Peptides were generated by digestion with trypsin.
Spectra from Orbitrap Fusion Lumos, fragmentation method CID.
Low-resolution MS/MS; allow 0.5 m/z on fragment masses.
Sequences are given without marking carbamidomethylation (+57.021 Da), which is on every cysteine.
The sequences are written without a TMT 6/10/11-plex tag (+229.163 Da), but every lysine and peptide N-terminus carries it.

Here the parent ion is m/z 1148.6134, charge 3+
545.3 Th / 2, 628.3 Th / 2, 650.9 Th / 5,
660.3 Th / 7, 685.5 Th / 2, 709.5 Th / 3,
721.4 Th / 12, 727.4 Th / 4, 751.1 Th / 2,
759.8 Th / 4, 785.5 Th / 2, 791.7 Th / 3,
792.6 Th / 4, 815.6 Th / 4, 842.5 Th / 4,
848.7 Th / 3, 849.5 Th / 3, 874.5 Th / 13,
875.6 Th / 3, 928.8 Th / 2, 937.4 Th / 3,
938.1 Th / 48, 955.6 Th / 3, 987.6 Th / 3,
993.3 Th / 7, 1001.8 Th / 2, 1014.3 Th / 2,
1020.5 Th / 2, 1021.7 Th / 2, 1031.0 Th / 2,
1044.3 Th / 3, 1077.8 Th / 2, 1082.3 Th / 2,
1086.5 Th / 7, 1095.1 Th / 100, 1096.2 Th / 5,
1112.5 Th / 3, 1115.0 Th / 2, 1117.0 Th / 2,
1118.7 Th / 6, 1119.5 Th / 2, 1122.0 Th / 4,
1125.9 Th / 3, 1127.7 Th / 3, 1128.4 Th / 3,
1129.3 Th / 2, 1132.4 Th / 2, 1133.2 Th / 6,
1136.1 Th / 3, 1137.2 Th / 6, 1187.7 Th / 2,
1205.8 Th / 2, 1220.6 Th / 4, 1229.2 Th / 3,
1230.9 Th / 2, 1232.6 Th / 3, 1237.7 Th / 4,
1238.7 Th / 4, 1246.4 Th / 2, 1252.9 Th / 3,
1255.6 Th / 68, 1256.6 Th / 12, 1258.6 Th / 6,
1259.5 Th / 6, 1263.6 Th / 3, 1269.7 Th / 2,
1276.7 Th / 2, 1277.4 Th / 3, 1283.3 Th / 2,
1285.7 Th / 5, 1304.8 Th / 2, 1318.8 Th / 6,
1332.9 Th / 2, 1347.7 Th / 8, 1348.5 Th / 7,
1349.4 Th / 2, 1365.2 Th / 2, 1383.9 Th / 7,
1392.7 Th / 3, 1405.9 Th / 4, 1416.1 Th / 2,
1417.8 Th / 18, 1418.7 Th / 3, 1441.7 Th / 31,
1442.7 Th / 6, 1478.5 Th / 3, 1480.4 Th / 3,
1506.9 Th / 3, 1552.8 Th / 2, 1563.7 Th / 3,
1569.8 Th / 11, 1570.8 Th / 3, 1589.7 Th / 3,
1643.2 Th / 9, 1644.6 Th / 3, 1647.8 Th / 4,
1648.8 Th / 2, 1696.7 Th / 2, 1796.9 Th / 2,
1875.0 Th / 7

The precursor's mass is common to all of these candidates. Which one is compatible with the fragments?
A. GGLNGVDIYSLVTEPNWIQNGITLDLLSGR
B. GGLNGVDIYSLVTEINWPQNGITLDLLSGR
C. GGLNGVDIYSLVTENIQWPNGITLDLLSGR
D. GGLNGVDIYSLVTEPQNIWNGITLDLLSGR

GGLNGVDIYSLVTENIQWPNGITLDLLSGR, candidate C. The matched b and y ions number 16 for A, 20 for B, 22 for C and 16 for D.

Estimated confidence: 99%
Assignments: y5 = 545.3 | y6 = 660.3 | y8 = 874.5 | y9 = 987.6 | y12 = 1255.6 | y13 = 1441.7 | y13++ = 721.4 | y14 = 1569.8 | y16 = 1796.9 | b5 = 628.3 | b6 = 727.4 | b8 = 955.6 | b9 = 1118.7 | b11 = 1318.8 | b12 = 1417.8 | b14 = 1647.8 | b16 = 1875.0 | b16++ = 938.1 | b18++ = 1095.1 | b24++ = 1392.7 | y14-NH3 = 1552.8 | y8 iso1 = 875.6 | b9 iso1 = 1119.5 | y12 iso1 = 1256.6 | b12 iso1 = 1418.7 | y13 iso1 = 1442.7 | y14 iso1 = 1570.8 | b14 iso1 = 1648.8